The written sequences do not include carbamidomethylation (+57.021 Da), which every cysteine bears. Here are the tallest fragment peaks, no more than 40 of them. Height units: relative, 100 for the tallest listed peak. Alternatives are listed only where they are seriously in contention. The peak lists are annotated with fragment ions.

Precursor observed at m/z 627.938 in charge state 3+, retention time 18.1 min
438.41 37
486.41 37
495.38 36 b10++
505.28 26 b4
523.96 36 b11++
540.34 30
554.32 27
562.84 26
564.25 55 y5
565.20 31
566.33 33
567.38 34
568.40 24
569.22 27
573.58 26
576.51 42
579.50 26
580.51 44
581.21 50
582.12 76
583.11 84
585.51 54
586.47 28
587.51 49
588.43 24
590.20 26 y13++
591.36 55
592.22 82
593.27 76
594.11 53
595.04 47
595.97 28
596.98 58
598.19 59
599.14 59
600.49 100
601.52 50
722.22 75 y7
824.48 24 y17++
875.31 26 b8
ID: M[Oxidation]SNRPTGDGGGNTGNSSEK [90%]
PTMs: oxidation on M1 | Matched intensity: 17% | Backbone bonds with an ion: 8 of 18 | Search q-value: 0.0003 | Protein's organism: Trypanosoma cruzi | Neutral mass: 1880.792 Da | Order taken from the database: M1-S2, N3-R4, P5-T6, G7-D8, T13-G14, N15-K19

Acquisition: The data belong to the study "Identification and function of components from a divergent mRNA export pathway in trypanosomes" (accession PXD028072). Sample origin: Trypanosoma cruzi Dm28c. The sample: strain: Dm28c; genotype: wild type. Protein cleavage by trypsin. Mass spectrometer: LTQ Orbitrap XL ETD. Low-resolution MS/MS; allow 0.5 m/z on fragment masses.